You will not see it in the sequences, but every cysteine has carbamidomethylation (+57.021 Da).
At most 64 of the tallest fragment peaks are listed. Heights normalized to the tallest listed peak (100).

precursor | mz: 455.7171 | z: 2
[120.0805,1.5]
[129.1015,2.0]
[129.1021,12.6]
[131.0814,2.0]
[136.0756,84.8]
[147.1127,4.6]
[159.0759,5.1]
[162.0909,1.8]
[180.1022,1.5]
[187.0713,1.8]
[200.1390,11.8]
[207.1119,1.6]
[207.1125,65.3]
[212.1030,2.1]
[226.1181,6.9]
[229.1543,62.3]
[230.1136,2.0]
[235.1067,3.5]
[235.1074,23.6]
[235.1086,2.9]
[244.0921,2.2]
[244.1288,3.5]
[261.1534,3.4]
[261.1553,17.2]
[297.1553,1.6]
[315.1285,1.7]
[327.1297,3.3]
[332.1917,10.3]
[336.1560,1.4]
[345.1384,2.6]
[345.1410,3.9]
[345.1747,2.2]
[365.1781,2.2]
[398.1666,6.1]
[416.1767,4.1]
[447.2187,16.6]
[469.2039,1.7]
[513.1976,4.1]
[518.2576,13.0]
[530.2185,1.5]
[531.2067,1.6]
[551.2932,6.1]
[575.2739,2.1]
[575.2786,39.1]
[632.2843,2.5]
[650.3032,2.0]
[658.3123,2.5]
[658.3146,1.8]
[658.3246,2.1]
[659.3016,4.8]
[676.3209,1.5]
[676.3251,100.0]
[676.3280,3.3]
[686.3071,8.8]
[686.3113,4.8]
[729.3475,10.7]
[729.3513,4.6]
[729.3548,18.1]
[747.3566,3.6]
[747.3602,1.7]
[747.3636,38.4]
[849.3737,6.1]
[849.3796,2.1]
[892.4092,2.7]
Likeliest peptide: YATGADANK (0.99)
PTMs: none; Theoretical neutral mass: 909.4192 Da; Mass error: +0.5 ppm; Matched intensity: 69%; Backbone bonds with an ion: 8 of 8; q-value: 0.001; Protein match: ABC transporter substrate-binding protein (APY09_03500, A0A0V8RZI8); Position in protein: 448-456; Order not fixed by the main ion series: none
Peak labels: y1-H2O at 129.10 | TG-CO internal at 131.08 | imm. Y at 136.08 | y1 at 147.11 | TG internal at 159.08 | AD internal at 187.07 | a2 at 207.11 | ATG-H2O internal at 212.10 | ATG internal at 230.11 | b2 at 235.11 | GAD internal at 244.09 | y2-NH3 at 244.13 | y2 at 261.16 | GADA internal at 315.13 | y3 at 332.19 | b3 at 336.16 | TGAD internal at 345.14 | y8-H2O²⁺ at 365.18 | y4 at 447.22 | y5 at 518.26 | y6 at 575.28 | y7-H2O at 658.31 | y7-NH3 at 659.30 | y7 at 676.33 | y8-H2O at 729.35 | y8 at 747.36

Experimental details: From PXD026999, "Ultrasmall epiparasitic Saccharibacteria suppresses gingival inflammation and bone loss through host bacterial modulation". The sample originates from Schaalia odontolytica. Sample conditions: material: cell wall; medium: brain heart infusion (BHI) broth; time: 24 h growth; extract: mutanolysin-released cell wall proteins. Peptides were produced with trypsin as the protease. Acquired on Orbitrap Fusion.